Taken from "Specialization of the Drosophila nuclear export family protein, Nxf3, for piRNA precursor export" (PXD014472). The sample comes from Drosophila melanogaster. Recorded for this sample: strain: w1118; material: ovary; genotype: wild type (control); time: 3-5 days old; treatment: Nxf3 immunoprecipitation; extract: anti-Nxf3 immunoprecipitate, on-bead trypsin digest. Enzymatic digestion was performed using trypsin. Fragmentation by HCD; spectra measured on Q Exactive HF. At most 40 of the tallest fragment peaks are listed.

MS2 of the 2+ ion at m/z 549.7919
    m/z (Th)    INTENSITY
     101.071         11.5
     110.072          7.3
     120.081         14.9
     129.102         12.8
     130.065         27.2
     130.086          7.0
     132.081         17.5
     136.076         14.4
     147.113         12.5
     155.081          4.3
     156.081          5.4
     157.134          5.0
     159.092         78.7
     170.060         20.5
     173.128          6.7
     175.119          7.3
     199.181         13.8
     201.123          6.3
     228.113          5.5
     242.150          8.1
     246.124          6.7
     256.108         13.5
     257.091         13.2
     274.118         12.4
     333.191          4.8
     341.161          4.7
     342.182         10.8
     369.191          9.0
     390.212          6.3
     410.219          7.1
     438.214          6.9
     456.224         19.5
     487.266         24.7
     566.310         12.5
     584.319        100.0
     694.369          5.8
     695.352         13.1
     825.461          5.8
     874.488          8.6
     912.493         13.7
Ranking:
  WSLQPPGWK (near certain, 99%)
Calculated monoisotopic mass: 1097.5658 Da
Precursor error: +3.1 ppm
Bond coverage: 7 of 8
Protein: Glycylpeptide N-tetradecanoyltransferase (Nmt, O61613)
Organism: Drosophila melanogaster
Peaks accounted for: 584.319: y5 | 159.092: imm. W | 487.266: y4 | 912.493: y8 | 256.108: b2-H2O | 695.352: y6-NH3 | 129.102: y1-H2O | 147.113: y1 | 274.118: b2 | 101.071: imm. Q | 369.191: b3-H2O | 242.150: int. LQ | 130.086: y1-NH3 | 438.214: int. PPGW | 173.128: int. SL-CO | 246.124: a2 | 390.212: y3 | 201.123: int. SL | 825.461: y7 | 333.191: y2 | 341.161: int. PGW | 155.081: int. PG